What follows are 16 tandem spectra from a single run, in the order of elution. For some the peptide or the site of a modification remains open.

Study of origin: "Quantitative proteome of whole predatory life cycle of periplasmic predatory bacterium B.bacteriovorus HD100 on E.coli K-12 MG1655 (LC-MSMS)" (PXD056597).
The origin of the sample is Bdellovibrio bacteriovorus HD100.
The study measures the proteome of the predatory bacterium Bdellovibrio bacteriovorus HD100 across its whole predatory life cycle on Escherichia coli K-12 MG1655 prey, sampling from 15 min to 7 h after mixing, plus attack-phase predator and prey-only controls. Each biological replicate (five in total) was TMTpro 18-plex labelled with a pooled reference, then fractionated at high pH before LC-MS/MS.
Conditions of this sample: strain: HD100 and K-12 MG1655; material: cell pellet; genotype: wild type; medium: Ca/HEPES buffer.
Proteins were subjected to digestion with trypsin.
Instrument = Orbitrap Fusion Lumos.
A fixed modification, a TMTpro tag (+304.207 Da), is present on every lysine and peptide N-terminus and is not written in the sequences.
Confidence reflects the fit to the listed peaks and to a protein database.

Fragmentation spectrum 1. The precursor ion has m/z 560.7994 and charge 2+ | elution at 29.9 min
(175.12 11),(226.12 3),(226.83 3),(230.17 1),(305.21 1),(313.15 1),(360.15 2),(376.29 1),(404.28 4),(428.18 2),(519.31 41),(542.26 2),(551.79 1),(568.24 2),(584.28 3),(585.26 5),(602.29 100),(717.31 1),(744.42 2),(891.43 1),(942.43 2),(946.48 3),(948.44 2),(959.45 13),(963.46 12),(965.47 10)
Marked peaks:
175.12,y1
226.12,internal-PQ
305.21,cleaved tag
313.15,internal-PQS
360.15,y3-NH3
376.29,a1
404.28,b1
428.18,internal-DPQS
519.31,b2
551.79,prec-H2O 2+
584.28,y5-H2O
585.26,y5-NH3
602.29,y5
717.31,y6
744.42,b4
946.48,b6
Peptide call: VDPQSDR
Assignment confidence: fair
Precursor neutral mass: 1119.584 Da

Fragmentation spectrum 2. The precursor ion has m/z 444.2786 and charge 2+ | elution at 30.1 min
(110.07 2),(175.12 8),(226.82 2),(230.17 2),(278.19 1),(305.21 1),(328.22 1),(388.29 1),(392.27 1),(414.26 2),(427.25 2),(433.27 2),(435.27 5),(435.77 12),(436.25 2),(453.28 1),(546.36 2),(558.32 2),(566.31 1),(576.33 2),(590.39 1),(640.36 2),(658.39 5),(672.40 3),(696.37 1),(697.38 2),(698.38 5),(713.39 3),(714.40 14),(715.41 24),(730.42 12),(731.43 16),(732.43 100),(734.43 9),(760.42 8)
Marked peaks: none made
Peptide call: no peptide assigned
Precursor neutral mass: 886.543 Da

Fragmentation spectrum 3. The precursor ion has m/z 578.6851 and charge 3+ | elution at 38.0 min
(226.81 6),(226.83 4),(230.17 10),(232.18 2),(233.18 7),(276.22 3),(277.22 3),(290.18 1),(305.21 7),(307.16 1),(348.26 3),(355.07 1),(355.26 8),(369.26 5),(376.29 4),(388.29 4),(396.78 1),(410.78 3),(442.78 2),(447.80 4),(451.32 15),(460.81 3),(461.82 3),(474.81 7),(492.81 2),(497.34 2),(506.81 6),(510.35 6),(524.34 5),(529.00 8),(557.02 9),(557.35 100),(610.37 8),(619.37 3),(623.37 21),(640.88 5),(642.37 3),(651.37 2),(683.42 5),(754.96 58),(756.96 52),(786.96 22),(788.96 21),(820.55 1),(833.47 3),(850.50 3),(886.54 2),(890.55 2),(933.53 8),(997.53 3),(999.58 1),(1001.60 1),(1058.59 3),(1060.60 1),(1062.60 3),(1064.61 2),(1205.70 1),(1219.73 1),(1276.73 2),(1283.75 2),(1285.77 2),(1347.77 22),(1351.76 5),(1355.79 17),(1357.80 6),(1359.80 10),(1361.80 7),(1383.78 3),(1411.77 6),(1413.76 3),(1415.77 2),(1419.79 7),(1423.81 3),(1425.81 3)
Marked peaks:
305.21,cleaved tag
369.26,b1 2+
442.78,b2 2+
451.32,y1
506.81,b3 2+
557.35,prec-CH4SO 3+
623.37,y3
642.37,b6 2+
820.55,b2-CH4SO
833.47,y5-NH3
850.50,y5
933.53,y6-CH4SO
997.53,y6
1219.73,b6-CH4SO
Peptide call: KM[Oxidation]QVGDK
Assignment confidence: good
Error: +0.4 ppm
Bond coverage: 5 of 6
Precursor neutral mass: 1733.033 Da

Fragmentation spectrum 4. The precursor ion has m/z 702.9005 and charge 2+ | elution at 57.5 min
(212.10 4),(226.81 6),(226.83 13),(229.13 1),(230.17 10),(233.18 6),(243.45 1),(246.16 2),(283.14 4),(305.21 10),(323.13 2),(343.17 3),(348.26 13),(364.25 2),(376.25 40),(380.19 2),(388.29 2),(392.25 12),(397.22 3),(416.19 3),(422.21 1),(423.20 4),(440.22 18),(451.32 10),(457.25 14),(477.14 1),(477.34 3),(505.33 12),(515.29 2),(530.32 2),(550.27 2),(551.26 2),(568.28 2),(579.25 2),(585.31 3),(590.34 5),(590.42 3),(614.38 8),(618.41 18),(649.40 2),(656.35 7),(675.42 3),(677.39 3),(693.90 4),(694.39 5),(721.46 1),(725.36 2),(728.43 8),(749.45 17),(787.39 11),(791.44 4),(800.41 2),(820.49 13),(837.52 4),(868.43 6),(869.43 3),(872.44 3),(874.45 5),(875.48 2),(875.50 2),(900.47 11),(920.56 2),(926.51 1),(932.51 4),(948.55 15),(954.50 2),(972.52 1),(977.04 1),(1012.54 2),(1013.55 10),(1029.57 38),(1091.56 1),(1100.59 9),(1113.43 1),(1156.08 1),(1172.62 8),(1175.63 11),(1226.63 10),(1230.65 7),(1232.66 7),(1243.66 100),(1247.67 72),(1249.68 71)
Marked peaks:
229.13,y2-NH3
246.16,y2
283.14,internal-PNA
305.21,cleaved tag
343.17,y3-NH3
364.25,a1
392.25,b1
440.22,y4-NH3
457.25,y4
477.34,a2
505.33,b2
568.28,y5-NH3
585.31,y5
590.42,a3
618.41,b3
656.35,y6
693.90,prec-H2O 2+
694.39,prec-NH3 2+
721.46,a4
749.45,b4
787.39,y7
820.49,b5
900.47,y8
920.56,a6
948.55,b6
1013.55,y9
Peptide call: SLLMAQPNAR
Assignment confidence: firm
Error: -1.1 ppm
Bond coverage: 7 of 9
Precursor neutral mass: 1403.786 Da

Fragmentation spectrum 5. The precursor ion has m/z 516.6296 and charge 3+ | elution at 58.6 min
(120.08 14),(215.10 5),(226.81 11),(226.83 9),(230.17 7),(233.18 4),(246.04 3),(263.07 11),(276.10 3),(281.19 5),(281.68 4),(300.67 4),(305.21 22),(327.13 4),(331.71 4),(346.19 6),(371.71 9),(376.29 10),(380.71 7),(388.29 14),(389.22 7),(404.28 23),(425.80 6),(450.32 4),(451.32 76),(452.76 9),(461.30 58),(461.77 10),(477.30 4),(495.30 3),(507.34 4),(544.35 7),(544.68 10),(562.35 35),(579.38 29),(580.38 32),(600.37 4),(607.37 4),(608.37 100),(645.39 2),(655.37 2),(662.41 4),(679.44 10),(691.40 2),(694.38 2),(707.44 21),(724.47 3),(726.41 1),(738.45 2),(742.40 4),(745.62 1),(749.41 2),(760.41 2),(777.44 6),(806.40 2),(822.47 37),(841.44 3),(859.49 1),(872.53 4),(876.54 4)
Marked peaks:
120.08,imm(F)
215.10,internal-VD
263.07,internal-DM[Oxidation]
276.10,internal-M[Oxidation]Q
281.68,y2-NH3 2+
305.21,cleaved tag
376.29,a1
404.28,b1
451.32,y1
461.30,b2
495.30,prec-CH4SO 3+
562.35,y2-NH3
579.38,y2
580.38,a3
608.37,b3
662.41,y3-CH4SO
679.44,a4
707.44,b4
726.41,y3
777.44,y4-CH4SO
822.47,b5
841.44,y4
Peptide call: VGFVDM[Oxidation]QK
Assignment confidence: firm
Error: -0.3 ppm
Bond coverage: 7 of 7
Precursor neutral mass: 1546.867 Da

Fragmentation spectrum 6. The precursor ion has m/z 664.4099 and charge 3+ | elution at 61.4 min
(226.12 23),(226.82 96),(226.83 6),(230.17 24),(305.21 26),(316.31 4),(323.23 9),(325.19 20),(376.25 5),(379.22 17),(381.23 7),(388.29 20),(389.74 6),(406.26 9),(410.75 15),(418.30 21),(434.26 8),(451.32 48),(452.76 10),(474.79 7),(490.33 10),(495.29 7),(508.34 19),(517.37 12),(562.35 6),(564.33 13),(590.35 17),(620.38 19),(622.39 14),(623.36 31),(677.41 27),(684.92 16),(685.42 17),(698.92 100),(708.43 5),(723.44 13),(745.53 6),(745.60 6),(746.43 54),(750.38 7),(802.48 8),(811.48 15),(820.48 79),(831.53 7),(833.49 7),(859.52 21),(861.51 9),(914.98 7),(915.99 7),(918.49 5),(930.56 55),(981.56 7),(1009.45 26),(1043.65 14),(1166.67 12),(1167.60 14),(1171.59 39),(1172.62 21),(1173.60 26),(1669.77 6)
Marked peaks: none made
Peptide call: no peptide assigned
Precursor neutral mass: 1990.208 Da

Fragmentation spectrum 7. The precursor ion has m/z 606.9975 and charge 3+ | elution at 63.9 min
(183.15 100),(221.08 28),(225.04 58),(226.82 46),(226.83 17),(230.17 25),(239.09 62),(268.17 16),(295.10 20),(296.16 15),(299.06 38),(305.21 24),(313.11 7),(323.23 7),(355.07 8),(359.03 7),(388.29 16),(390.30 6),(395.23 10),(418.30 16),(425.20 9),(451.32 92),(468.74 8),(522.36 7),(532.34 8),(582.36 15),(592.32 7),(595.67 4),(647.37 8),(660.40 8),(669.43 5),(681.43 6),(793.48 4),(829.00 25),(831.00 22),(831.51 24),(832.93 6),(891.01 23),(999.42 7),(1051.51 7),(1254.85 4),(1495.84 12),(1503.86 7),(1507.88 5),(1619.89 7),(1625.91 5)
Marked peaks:
305.21,cleaved tag
390.30,a1
418.30,b1
451.32,y1
532.34,b2
582.36,y2
660.40,b3
681.43,y3
Peptide call: LNQEM[Oxidation]MAVMK
Assignment confidence: good
Other possibilities: LNQEMM[Oxidation]AVMK (speculative)
Localization is not certain.
Error: +0.4 ppm
Bond coverage: 6 of 9
Precursor neutral mass: 1817.971 Da

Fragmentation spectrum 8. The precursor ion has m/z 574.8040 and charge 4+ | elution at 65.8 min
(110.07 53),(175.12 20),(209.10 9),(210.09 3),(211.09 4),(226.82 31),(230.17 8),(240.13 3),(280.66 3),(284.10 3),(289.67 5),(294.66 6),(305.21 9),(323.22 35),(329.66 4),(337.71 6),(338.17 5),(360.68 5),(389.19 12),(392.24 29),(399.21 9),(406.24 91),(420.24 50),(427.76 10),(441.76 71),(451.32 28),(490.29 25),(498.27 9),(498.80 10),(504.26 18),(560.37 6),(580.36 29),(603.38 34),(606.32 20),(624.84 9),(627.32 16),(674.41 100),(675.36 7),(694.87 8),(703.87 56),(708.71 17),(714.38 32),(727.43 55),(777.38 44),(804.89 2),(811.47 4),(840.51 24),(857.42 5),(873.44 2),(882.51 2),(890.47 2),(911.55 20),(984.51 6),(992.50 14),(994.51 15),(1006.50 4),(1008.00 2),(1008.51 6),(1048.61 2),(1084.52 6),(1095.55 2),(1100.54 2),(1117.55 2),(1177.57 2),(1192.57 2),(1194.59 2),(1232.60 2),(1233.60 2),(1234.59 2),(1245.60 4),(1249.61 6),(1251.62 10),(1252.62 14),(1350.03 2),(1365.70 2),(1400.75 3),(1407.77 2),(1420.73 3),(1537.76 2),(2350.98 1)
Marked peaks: none made
Peptide call: unidentified
Precursor neutral mass: 2295.187 Da

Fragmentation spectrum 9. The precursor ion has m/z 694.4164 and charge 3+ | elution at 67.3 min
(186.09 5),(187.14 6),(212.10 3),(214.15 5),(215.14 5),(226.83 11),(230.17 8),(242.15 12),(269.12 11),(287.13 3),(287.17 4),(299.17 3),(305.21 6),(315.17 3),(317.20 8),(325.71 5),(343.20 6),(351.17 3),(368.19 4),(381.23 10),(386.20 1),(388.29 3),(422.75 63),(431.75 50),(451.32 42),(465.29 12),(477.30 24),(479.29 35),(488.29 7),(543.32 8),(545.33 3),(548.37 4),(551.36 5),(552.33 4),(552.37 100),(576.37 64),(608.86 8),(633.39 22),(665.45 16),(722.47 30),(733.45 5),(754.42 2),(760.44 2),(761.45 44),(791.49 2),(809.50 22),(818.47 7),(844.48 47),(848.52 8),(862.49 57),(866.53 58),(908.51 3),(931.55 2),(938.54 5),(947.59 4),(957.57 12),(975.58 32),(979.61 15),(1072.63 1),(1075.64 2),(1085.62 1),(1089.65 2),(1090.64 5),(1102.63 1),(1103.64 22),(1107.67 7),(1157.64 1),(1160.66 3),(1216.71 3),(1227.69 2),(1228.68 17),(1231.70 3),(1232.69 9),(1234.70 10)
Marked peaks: none made
Peptide call: unassigned
Precursor neutral mass: 2080.227 Da

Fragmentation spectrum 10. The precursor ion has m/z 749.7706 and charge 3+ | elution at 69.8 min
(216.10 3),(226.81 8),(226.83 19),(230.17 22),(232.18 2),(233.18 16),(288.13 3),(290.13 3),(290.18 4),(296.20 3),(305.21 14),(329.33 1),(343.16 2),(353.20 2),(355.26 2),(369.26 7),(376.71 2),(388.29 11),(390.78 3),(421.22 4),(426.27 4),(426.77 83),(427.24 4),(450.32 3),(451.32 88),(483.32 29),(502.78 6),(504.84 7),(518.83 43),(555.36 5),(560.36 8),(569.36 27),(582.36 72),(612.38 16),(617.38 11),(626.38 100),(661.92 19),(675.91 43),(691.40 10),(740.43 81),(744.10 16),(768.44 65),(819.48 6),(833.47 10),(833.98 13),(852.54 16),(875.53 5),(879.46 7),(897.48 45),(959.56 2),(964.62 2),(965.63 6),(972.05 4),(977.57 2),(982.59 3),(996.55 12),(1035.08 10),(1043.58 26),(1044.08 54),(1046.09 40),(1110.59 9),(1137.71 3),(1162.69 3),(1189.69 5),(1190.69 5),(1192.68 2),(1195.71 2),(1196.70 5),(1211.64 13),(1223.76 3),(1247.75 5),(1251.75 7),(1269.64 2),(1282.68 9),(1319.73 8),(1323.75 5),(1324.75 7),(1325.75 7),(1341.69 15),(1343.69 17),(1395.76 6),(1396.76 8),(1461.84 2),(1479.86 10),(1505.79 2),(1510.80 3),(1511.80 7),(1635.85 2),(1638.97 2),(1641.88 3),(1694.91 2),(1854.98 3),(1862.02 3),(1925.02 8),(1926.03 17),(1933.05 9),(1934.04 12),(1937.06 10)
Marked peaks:
216.10,internal-TN
305.21,cleaved tag
343.16,internal-NVE
369.26,b1 2+
426.77,b2 2+
451.32,y1
483.32,b3 2+
518.83,b4 2+
560.36,b5-H2O 2+
569.36,b5 2+
582.36,y2
617.38,b6-H2O 2+
626.38,b6 2+
675.91,b7 2+
740.43,b8 2+
744.10,prec-NH3 3+
768.44,y3
833.47,b9 2+
833.98,b9 2+ isotope
852.54,b2
879.46,y4-H2O
897.48,y4
965.63,b3
996.55,y5
1110.59,y6
1137.71,b5
1211.64,y7
1223.76,a6
1251.75,b6
1282.68,y8
1395.76,y9
1396.76,y9 isotope
1461.84,b8-H2O
1479.86,b8
Peptide call: KDIATNVEWMK
Assignment confidence: firm
Error: -0.7 ppm
Bond coverage: 10 of 10
Precursor neutral mass: 2246.290 Da

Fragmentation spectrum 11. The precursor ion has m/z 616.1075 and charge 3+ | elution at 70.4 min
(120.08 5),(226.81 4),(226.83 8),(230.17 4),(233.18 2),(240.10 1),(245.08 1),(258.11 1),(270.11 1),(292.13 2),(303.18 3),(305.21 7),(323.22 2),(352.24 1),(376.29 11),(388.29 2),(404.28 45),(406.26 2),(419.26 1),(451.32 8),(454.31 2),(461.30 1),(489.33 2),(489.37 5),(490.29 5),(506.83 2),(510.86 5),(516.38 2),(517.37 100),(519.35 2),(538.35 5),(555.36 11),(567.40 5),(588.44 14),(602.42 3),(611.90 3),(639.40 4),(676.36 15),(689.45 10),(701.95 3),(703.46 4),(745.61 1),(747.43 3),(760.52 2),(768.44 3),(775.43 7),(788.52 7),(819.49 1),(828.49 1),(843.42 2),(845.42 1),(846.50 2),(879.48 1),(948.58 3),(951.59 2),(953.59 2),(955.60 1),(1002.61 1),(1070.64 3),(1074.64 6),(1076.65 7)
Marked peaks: none made
Peptide call: no confident match
Precursor neutral mass: 1845.301 Da
Some peaks fit a peptide that may have been co-isolated: TILGVYQETSK, 3+, precursor 616.36. Ions: y1 451.32, b2 519.35, y2 538.35, y3 639.40, b4 689.45, y4 768.44, b5 788.52, b6 951.59

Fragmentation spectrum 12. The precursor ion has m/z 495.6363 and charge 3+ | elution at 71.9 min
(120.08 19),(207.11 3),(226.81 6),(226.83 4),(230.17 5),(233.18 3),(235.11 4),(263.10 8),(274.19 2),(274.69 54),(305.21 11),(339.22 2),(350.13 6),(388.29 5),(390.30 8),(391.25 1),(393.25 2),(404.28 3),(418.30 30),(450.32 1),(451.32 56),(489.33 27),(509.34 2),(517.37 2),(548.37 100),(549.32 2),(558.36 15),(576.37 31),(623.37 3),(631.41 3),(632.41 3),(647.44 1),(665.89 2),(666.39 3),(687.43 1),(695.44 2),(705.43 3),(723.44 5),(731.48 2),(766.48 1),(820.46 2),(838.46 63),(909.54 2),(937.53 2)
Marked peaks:
120.08,imm(F)
207.11,internal-SF-CO
235.11,internal-SF
263.10,internal-FD
274.69,y2 2+
305.21,cleaved tag
350.13,internal-SFD
390.30,a1
418.30,b1
451.32,y1
489.33,b2
548.37,y2
558.36,b3-H2O
576.37,b3
647.44,y3
695.44,a4
705.43,b4-H2O
723.44,b4
820.46,b5-H2O
838.46,b5
909.54,y5
937.53,b6
Peptide call: IASFDVPK
Assignment confidence: firm
Error: -1.7 ppm
Bond coverage: 7 of 7
Precursor neutral mass: 1483.887 Da

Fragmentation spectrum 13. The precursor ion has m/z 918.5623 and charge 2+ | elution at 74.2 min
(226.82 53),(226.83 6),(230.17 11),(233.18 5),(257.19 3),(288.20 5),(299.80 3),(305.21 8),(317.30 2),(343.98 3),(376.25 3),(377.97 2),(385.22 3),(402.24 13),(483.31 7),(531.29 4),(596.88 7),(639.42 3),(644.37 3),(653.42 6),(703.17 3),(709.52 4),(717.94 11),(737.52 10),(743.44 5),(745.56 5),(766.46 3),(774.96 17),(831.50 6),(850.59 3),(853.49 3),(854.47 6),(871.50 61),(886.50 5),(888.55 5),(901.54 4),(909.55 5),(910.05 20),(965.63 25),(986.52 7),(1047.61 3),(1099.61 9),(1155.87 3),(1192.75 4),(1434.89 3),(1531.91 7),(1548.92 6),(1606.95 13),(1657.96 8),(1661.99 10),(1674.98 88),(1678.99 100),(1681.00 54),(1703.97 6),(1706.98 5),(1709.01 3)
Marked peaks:
288.20,y2
305.21,cleaved tag
385.22,y3-NH3
402.24,y3
531.29,y4
596.88,b5 2+
644.37,y5
653.42,b6 2+
709.52,a1
717.94,b7 2+
737.52,b1
743.44,y6
766.46,b8-NH3 2+
774.96,b8 2+
831.50,b9 2+
850.59,b2
853.49,y7-H2O
854.47,y7-NH3
871.50,y7
909.55,prec-H2O 2+
910.05,prec-NH3 2+
965.63,b3
986.52,y8
1099.61,y9
1192.75,b5
1434.89,b7
1531.91,b8-NH3
1548.92,b8
Peptide call: KIDQVLENIR
Assignment confidence: firm
Error: -1.4 ppm
Bond coverage: 9 of 9
Precursor neutral mass: 1835.110 Da

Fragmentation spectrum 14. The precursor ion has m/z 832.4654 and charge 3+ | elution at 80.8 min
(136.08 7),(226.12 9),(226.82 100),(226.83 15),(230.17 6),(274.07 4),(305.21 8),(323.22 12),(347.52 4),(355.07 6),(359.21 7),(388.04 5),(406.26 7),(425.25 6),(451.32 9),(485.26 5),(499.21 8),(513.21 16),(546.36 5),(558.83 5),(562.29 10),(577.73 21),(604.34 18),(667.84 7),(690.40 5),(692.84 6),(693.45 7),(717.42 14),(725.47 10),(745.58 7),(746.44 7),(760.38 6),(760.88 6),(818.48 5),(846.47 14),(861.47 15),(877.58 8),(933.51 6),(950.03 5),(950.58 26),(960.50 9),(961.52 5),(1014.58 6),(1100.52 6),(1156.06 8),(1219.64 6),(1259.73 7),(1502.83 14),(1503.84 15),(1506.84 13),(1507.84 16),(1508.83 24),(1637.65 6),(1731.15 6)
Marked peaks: none made
Peptide call: not identified
Precursor neutral mass: 2494.374 Da

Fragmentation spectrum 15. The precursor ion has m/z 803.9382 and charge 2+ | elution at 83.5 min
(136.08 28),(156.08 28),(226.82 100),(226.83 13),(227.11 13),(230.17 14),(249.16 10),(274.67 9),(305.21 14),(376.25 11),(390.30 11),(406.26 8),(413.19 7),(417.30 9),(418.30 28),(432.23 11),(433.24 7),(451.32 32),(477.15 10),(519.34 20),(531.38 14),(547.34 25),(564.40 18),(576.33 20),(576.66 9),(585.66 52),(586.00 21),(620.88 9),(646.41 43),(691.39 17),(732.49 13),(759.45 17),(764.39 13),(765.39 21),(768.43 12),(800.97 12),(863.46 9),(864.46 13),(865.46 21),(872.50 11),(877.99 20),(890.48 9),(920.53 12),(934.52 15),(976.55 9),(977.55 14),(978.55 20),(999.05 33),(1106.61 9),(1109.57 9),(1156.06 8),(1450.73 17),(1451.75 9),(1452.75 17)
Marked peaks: none made
Peptide call: unknown
Precursor neutral mass: 1605.862 Da

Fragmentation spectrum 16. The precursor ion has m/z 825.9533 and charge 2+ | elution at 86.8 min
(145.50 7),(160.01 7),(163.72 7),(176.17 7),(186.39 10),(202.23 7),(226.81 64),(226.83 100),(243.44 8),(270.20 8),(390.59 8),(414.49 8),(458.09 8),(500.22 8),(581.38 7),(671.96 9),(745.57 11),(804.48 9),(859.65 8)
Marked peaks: none made
Peptide call: not identified
Precursor neutral mass: 1649.892 Da